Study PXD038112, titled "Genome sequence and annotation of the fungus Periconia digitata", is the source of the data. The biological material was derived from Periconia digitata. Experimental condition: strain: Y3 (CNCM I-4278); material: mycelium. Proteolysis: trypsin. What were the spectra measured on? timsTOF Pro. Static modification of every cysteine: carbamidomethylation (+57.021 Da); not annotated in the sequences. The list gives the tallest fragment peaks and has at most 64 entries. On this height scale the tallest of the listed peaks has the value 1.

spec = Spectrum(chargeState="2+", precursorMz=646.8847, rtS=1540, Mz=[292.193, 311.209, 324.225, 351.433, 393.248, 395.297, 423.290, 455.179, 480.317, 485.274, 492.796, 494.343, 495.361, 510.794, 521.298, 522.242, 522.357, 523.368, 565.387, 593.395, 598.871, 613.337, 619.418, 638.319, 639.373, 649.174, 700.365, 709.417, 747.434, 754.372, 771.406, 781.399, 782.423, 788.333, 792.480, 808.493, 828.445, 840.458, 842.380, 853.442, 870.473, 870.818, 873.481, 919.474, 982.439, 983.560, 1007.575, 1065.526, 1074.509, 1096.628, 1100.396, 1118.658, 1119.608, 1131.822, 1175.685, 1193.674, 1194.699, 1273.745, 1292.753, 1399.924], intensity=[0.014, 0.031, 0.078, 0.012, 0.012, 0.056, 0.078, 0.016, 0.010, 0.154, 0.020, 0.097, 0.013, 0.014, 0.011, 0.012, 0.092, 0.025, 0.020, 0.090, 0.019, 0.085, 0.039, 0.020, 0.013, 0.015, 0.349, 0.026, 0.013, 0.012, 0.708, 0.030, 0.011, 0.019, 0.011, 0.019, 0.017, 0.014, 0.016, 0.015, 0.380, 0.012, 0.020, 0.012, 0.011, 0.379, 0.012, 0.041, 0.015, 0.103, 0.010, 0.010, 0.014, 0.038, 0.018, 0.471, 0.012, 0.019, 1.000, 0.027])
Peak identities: 485.274 is y4; 613.337 is y5; 700.365 is y6; 771.406 is y7; 870.473 is y8; 983.560 is y9; 1096.628 is y10; 1193.674 is y11; 423.290 is b4; 522.357 is b5; 593.395 is b6; 808.493 is b8; 1118.658 is b11; 754.372 is y7-NH3; 853.442 is y8-NH3; 1175.685 is y11-H2O; 395.297 is a4; 1292.753 is parent; 324.225 is int PIL
Candidate: VPILVASQPNVR 0.99
Elemental formula: C58H101N17O16
Theoretical neutral mass: 1291.7612 Da
Bonds covered: 9 of 11
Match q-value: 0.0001
From protein: Importin N-terminal domain-containing protein (PDIGIT_LOCUS13461, A0A9W4USR1)
Residues: 94-105
Precursor neutral mass: 1291.755 Da
Stretches of unproven order: P9-V11